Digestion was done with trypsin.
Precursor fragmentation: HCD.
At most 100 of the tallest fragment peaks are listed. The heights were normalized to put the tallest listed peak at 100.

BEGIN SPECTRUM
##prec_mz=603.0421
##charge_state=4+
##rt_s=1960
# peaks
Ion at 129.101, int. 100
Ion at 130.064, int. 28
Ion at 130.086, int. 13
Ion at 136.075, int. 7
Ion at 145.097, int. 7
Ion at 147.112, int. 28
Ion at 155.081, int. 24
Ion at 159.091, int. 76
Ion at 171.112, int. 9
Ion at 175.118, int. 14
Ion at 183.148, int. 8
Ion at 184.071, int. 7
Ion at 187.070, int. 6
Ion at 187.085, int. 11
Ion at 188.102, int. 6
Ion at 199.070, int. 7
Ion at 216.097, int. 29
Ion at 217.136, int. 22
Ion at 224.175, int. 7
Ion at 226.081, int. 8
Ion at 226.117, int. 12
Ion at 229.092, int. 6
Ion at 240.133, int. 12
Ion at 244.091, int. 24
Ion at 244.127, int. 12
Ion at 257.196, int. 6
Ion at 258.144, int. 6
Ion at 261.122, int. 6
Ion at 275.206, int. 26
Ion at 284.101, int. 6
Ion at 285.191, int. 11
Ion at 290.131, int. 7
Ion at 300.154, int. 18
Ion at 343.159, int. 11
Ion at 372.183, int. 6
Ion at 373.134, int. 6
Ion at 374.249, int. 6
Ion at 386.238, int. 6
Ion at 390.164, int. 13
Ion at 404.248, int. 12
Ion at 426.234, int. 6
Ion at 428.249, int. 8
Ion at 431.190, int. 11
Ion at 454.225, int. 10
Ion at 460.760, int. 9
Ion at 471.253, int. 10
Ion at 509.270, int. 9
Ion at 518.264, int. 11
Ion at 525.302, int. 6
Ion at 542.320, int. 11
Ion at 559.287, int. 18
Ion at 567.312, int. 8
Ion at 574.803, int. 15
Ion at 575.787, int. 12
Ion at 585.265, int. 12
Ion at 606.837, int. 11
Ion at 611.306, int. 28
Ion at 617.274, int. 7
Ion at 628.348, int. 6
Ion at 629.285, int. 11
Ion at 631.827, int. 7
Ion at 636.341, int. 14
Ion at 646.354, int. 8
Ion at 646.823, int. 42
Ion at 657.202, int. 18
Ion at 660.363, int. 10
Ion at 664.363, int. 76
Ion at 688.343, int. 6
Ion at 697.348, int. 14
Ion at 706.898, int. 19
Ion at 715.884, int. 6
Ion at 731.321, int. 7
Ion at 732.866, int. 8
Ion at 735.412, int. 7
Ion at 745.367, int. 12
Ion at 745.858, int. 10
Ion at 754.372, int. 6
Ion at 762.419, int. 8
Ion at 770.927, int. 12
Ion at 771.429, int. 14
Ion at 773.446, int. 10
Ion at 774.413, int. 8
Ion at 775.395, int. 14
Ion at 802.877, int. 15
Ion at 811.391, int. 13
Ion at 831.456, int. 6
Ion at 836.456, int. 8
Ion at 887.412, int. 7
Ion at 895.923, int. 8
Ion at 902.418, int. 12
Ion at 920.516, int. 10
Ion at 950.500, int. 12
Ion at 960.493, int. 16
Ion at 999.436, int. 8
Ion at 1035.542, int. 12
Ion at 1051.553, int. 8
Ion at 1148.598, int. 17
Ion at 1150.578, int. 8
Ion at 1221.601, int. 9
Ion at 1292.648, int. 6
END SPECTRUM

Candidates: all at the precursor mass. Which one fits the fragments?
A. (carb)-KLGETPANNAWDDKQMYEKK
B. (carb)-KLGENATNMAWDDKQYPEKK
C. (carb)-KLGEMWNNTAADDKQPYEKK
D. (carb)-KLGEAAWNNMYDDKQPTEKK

Choice C ((carb)-KLGEMWNNTAADDKQPYEKK).

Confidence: secure
Matched peaks: {"129.101": "y1-18", "130.086": "y1-17", "136.075": "imm. Y", "147.112": "y1", "159.091": "imm. W", "171.112": "internal LG", "187.070": "internal GE", "188.102": "internal NT-28", "216.097": "internal NT", "226.117": "internal QP", "229.092": "internal NN", "240.133": "internal EK-18", "244.127": "internal DK", "257.196": "a2", "258.144": "internal EK", "261.122": "internal PY", "275.206": "y2", "285.191": "b2", "300.154": "internal LGE", "372.183": "internal DKQ", "373.134": "internal AADD", "386.238": "y3-18", "390.164": "internal PYE", "404.248": "y3", "431.190": "internal LGEM", "454.225": "b4-17", "460.760": "y7(2+)", "471.253": "b4", "509.270": "y8-18(2+)", "567.312": "y4", "575.787": "y9(2+)", "585.265": "b5-17", "611.306": "y10(2+)", "646.354": "y5-18", "646.823": "y11(2+)", "664.363": "y5", "688.343": "y12-18(2+)", "697.348": "y12(2+)", "745.367": "y13-18(2+)", "745.858": "y13-17(2+)", "754.372": "y13(2+)", "774.413": "y6-18", "775.395": "y6-17", "802.877": "y14-17(2+)", "811.391": "y14(2+)", "895.923": "y15-17(2+)", "902.418": "b7", "920.516": "y7", "999.436": "b8-17", "1035.542": "y8", "1150.578": "y9", "1221.601": "y10", "1292.648": "y11"}